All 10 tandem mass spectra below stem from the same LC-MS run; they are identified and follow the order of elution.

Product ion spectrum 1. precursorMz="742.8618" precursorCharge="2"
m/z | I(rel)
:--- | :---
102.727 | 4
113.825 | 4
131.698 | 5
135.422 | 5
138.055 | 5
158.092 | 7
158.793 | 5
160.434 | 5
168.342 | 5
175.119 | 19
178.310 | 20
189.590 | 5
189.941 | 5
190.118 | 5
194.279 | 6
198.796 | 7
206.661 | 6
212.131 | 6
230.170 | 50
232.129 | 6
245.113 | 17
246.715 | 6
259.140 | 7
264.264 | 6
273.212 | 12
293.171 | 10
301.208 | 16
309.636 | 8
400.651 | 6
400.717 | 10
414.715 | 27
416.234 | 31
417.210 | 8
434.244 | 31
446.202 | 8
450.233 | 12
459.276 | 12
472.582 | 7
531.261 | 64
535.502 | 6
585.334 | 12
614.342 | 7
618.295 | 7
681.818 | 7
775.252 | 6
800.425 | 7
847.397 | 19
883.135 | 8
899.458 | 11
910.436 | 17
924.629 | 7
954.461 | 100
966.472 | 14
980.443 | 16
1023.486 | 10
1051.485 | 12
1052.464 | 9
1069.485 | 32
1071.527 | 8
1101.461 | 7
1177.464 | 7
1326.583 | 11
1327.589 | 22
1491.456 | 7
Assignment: [+229.1629]-ADN[+0.9840]SATGFGTGTR [near certain]
Order not fixed by the main ion series: A5-G7, F8-G9, T10-T12
Annotated peaks: 158.092 y1-NH3 | 175.119 y1 | 230.170 intact tag | 259.140 y2-NH3 | 273.212 a1 | 301.208 b1 | 416.234 b2 | 417.210 y4-NH3 | 531.261 b3 | 618.295 b4 | 847.397 b7 | 954.461 y10 | 1051.485 b9 | 1052.464 y11-NH3 | 1069.485 y11

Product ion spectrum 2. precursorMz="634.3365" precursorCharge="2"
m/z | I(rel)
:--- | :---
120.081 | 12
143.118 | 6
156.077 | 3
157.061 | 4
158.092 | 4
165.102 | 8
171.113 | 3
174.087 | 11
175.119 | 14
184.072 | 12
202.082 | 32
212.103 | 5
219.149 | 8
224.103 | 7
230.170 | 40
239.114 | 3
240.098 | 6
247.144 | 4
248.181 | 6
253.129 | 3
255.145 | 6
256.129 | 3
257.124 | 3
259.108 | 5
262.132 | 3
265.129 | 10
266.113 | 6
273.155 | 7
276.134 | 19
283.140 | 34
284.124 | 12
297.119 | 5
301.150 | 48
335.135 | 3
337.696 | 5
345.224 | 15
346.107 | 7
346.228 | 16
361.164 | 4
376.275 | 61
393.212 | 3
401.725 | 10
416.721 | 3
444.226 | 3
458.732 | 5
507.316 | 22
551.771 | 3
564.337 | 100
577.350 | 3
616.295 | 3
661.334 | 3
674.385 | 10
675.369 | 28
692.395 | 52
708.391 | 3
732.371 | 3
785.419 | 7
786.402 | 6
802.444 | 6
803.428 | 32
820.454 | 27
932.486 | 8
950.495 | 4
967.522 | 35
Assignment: NSVFQQGMK[+229.1629] [near certain]
Order not fixed by the main ion series: N1-S2
Annotated peaks: 120.081 imm. F | 174.087 a2 | 184.072 b2-H2O | 202.082 b2 | 219.149 int. VF-CO | 230.170 intact tag | 247.144 int. VF | 257.124 int. QQ | 273.155 a3 | 276.134 int. FQ | 283.140 b3-H2O | 284.124 b3-NH3 | 301.150 b3 | 376.275 y1 | 507.316 y2 | 564.337 y3 | 674.385 y4-H2O | 675.369 y4-NH3 | 692.395 y4 | 803.428 y5-NH3 | 820.454 y5 | 950.495 y6-NH3 | 967.522 y6

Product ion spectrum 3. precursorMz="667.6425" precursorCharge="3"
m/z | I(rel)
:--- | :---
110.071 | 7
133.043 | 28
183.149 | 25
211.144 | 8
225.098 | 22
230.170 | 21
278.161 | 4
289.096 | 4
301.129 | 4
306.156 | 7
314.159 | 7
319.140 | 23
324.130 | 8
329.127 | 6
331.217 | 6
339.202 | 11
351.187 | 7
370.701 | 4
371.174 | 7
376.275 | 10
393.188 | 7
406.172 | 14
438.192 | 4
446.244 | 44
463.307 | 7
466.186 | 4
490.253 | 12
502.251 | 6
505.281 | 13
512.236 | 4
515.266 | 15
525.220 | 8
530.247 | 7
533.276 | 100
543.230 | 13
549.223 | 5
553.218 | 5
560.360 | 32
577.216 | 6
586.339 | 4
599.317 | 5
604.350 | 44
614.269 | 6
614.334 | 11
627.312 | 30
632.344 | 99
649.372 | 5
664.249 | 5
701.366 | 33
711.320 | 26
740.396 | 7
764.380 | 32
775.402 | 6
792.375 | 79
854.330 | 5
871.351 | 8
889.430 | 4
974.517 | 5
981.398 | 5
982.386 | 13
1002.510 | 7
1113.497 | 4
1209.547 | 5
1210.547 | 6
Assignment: [+229.1629]-TDSVC[+57.0215]PLQC[+57.0215]PAHSHY [near certain]
Order not fixed by the main ion series: H14-Y15
Annotated peaks: 110.071 imm. H | 133.043 imm. C(cam) | 183.149 int. PL-CO | 211.144 int. PL | 225.098 int. HS | 230.170 intact tag | 289.096 int. QC[+57.0215] | 301.129 y2-H2O | 306.156 int. PAH | 319.140 y2 | 329.127 int. C[+57.0215]PA | 331.217 b1 | 339.202 int. PLQ | 371.174 int. C[+57.0215]PL | 393.188 int. PAHS | 406.172 y3 | 446.244 b2 | 466.186 int. C[+57.0215]PAH | 505.281 a3 | 515.266 b3-H2O | 525.220 y4-H2O | 530.247 int. PAHSH | 533.276 b3 | 543.230 y4 | 604.350 a4 | 614.269 y5 | 614.334 b4-H2O | 632.344 b4 | 711.320 y6 | 764.380 a5 | 792.375 b5 | 871.351 y7 | 889.430 b6 | 974.517 a7 | 981.398 y8-H2O | 982.386 y8-NH3 | 1002.510 b7 | 1209.547 y10 | 1210.547 y10 iso1

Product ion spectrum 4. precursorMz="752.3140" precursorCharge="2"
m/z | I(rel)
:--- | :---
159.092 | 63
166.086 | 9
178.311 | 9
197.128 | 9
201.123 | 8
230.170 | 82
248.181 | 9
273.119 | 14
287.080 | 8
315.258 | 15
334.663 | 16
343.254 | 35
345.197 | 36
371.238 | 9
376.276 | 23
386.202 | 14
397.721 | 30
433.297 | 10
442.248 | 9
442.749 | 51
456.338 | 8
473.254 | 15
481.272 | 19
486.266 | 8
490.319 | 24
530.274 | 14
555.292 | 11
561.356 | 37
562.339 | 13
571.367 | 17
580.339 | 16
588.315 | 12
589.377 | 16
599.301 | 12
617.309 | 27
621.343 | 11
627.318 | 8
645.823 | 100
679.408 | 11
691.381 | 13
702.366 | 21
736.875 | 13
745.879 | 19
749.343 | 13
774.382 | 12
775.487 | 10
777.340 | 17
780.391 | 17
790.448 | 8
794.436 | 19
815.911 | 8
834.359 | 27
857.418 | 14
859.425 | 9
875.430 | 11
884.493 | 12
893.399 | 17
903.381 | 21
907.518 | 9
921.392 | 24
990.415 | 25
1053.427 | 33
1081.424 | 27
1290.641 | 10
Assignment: [+229.1629]-DQGSC[+57.0215]GSC[+57.0215]WAF [near certain]
Order not fixed by the main ion series: W9-A10
Annotated peaks: 159.092 imm. W | 166.086 y1 | 230.170 intact tag | 273.119 int. QGS | 345.197 b1 | 473.254 b2 | 530.274 b3 | 599.301 b4-H2O | 617.309 b4 | 749.343 a5 | 777.340 b5 | 834.359 b6 | 893.399 a7 | 903.381 b7-H2O | 921.392 b7 | 1053.427 a8 | 1081.424 b8

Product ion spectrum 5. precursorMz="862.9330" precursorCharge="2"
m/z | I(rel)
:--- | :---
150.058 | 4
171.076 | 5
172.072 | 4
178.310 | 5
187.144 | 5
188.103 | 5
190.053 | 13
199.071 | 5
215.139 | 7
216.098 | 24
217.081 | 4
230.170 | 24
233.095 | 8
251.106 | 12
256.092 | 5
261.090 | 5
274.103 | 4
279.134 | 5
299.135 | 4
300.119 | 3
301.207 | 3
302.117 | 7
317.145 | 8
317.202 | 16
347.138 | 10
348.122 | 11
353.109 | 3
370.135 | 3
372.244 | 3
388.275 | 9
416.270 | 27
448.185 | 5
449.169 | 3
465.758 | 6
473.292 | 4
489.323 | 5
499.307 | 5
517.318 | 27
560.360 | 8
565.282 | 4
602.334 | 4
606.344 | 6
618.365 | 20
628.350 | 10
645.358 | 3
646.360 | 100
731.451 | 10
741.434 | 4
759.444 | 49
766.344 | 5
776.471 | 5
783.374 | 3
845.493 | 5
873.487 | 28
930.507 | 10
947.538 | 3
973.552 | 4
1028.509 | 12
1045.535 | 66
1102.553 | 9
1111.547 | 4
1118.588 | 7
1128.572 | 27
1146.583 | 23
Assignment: [+229.1629]-SVTELNGDTITNTM [near certain]
Order not fixed by the main ion series: I10-N12
Annotated peaks: 150.058 y1 | 172.072 int. NG | 187.144 int. TI-CO | 188.103 int. TN-CO | 199.071 int. DT-H2O | 215.139 int. TI | 216.098 int. TN | 217.081 int. DT | 230.170 intact tag | 233.095 y2-H2O | 251.106 y2 | 256.092 int. GDT-H2O | 274.103 int. GDT | 299.135 int. TNT-H2O | 317.145 int. TNT | 317.202 b1 | 347.138 y3-H2O | 348.122 y3-NH3 | 388.275 a2 | 416.270 b2 | 448.185 y4-H2O | 449.169 y4-NH3 | 489.323 a3 | 499.307 b3-H2O | 517.318 b3 | 618.365 a4 | 628.350 b4-H2O | 646.360 b4 | 731.451 a5 | 741.434 b5-H2O | 759.444 b5 | 845.493 a6 | 873.487 b6 | 930.507 b7 | 1028.509 b8-NH3 | 1045.535 b8 | 1118.588 a9 | 1128.572 b9-H2O | 1146.583 b9

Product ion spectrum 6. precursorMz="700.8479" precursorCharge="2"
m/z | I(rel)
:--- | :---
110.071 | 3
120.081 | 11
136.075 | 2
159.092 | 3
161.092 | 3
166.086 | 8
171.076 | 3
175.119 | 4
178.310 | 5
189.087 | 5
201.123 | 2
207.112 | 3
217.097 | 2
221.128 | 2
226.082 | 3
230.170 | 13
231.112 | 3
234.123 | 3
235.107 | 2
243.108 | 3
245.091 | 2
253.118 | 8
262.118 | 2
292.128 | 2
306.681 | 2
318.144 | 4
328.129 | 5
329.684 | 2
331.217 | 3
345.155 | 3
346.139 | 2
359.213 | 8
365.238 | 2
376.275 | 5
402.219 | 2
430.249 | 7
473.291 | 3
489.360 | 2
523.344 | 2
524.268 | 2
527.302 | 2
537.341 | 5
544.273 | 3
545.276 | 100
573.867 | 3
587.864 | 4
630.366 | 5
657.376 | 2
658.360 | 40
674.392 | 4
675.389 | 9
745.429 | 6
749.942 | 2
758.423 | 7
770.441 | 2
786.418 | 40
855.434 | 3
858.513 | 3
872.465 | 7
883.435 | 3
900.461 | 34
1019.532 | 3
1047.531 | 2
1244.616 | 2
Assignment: [+229.1629]-EADIQNFTSF [near certain]
Order not fixed by the main ion series: none
Annotated peaks: 120.081 imm. F | 161.092 int. TS-CO | 166.086 y1 | 171.076 int. TS-H2O | 189.087 int. TS | 230.170 intact tag | 234.123 int. NF-CO | 235.107 y2-H2O | 243.108 int. QN | 253.118 y2 | 262.118 int. NF | 331.217 a1 | 359.213 b1 | 430.249 b2 | 545.276 b3 | 630.366 a4 | 658.360 b4 | 758.423 a5 | 786.418 b5 | 872.465 a6 | 883.435 b6-NH3 | 900.461 b6 | 1019.532 a7 | 1047.531 b7

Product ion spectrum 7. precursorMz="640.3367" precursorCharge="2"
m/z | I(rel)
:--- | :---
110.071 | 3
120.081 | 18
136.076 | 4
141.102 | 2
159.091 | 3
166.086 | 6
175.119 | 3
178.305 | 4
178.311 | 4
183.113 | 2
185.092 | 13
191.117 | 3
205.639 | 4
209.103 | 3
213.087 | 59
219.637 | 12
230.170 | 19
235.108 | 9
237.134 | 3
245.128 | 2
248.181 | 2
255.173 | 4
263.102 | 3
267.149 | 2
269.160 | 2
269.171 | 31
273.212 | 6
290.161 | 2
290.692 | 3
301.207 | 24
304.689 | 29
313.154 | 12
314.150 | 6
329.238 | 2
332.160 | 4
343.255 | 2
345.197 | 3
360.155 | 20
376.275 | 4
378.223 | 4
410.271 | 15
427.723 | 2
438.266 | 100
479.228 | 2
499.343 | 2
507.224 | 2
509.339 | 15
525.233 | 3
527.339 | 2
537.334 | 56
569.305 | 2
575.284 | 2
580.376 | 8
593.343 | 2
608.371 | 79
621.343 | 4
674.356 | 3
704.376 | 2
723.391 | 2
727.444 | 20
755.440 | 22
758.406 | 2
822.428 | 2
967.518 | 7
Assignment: [+229.1629]-AHVAFPDFF [near certain]
Order not fixed by the main ion series: P6-D7
Annotated peaks: 110.071 imm. H | 120.081 imm. F | 166.086 y1 | 185.092 int. PD-CO | 213.087 int. PD | 230.170 intact tag | 235.108 int. DF-CO | 237.134 int. HV | 245.128 int. FP | 263.102 int. DF | 273.212 a1 | 301.207 b1 | 304.689 b4²⁺ | 313.154 y2 | 360.155 int. FPD | 378.223 b5²⁺ | 410.271 a2 | 438.266 b2 | 507.224 y4-H2O | 509.339 a3 | 525.233 y4 | 537.334 b3 | 580.376 a4 | 608.371 b4 | 727.444 a5 | 755.440 b5 | 967.518 b7

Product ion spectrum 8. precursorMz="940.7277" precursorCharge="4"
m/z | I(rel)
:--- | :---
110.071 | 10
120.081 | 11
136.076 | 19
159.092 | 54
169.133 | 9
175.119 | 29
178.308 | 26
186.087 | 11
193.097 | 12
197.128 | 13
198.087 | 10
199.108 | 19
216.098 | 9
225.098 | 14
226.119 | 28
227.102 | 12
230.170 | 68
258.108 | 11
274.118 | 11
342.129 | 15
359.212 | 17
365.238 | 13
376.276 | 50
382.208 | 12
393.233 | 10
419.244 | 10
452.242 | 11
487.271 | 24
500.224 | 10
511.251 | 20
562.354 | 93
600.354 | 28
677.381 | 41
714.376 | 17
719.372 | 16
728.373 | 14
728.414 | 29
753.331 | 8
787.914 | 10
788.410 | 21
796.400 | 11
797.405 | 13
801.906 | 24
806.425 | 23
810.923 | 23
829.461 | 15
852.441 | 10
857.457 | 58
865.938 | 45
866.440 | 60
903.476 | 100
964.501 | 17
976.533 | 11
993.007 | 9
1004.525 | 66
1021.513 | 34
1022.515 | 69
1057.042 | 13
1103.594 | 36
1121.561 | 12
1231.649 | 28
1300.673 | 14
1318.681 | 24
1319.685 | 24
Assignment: [+229.1629]-EQLQEFVQSHFQPVGQELQSWTPEDWK[+229.1629] selected as M+1 [near certain]
Order not fixed by the main ion series: P13-T22
Annotated peaks: 110.071 imm. H | 120.081 imm. F | 159.092 imm. W | 169.133 int. PV-CO | 186.087 int. GQ | 197.128 int. PV | 198.087 int. QS-H2O | 199.108 int. TP | 216.098 int. QS | 225.098 int. SH | 226.119 int. QP | 227.102 int. PE | 230.170 intact tag | 258.108 int. QE | 274.118 int. SW | 342.129 int. PED | 359.212 b1 | 376.276 y1 | 382.208 int. QPVG | 452.242 y5²⁺ | 487.271 b2 | 500.224 int. QSHF | 511.251 int. PVGQE | 562.354 y2 | 600.354 b3 | 677.381 y3 | 719.372 b10-H2O²⁺ | 728.373 b10²⁺ | 728.414 b4 | 788.410 y4-H2O | 801.906 b11²⁺ | 806.425 y4 | 829.461 a5 | 857.457 b5 | 865.938 b12²⁺ | 866.440 b12²⁺ iso1 | 903.476 y5 | 976.533 a6 | 1004.525 b6 | 1103.594 b7 | 1231.649 b8 | 1300.673 b9-H2O | 1318.681 b9 | 1319.685 b9 iso1

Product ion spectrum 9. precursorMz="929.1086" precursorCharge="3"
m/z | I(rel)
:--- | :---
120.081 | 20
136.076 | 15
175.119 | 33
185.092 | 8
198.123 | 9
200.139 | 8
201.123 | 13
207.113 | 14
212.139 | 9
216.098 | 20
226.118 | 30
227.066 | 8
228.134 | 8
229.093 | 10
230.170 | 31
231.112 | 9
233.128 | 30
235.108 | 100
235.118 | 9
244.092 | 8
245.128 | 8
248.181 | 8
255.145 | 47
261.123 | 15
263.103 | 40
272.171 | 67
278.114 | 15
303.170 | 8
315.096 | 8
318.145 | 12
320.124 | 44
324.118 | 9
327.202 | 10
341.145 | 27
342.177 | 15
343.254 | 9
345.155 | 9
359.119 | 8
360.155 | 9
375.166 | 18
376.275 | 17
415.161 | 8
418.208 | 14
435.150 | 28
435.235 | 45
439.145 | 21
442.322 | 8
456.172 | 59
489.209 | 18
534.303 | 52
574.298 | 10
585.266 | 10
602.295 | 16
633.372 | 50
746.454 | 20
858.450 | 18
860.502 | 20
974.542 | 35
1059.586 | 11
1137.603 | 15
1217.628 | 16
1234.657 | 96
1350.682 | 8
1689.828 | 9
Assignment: DFGDLSFTNVPQDDPYNNLVVYPR [near certain]
Order not fixed by the main ion series: D1-F2, L5-V10, P11-D14
Annotated peaks: 120.081 imm. F | 136.076 imm. Y | 175.119 y1 | 198.123 int. PQ-CO | 200.139 int. NL-CO | 201.123 int. LS | 216.098 int. TN | 226.118 int. PQ | 228.134 int. NL | 229.093 int. NN | 233.128 int. PY-CO | 235.108 a2 | 244.092 int. QD | 255.145 y2-NH3 | 261.123 int. PY | 263.103 b2 | 272.171 y2 | 278.114 int. YN | 320.124 b3 | 327.202 int. NLV | 341.145 int. PQD | 342.177 int. NNL | 359.119 int. QDD | 375.166 int. PYN | 418.208 y3-NH3 | 435.150 b4 | 435.235 y3 | 456.172 int. PQDD | 489.209 int. PYNN | 534.303 y4 | 602.295 int. PYNNL | 633.372 y5 | 746.454 y6 | 860.502 y7 | 974.542 y8 | 1137.603 y9 | 1217.628 y10-NH3 | 1234.657 y10 | 1689.828 y14

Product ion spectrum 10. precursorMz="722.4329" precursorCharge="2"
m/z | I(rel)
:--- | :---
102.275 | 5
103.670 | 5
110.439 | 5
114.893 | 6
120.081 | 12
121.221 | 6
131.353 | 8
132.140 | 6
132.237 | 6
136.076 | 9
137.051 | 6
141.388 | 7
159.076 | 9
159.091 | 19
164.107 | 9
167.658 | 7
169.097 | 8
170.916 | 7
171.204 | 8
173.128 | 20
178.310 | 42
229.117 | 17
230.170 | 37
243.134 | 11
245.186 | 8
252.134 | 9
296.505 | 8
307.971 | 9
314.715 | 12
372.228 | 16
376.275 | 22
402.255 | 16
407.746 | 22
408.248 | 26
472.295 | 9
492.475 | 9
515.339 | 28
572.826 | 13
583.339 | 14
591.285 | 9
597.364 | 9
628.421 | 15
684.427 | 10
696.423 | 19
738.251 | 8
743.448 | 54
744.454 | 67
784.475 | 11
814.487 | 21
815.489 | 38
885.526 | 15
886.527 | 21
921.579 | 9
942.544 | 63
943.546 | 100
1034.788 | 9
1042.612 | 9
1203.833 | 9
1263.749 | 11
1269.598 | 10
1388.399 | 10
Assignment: [+229.1629]-TALLDAAGVASLL [near certain]
Order not fixed by the main ion series: T1-A2, V9-S11
Annotated peaks: 230.170 intact tag | 245.186 y2 | 402.255 b2 | 515.339 b3 | 628.421 b4 | 743.448 b5 | 814.487 b6 | 885.526 b7 | 942.544 b8 | 1042.612 y11

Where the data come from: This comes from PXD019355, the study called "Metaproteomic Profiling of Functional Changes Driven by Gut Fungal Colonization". The sample derives from Mus musculus. Sample details: material: jejunal tissue. The enzyme used for digestion was trypsin. The measurements used Orbitrap Fusion Lumos as the mass spectrometer and HCD for fragmentation.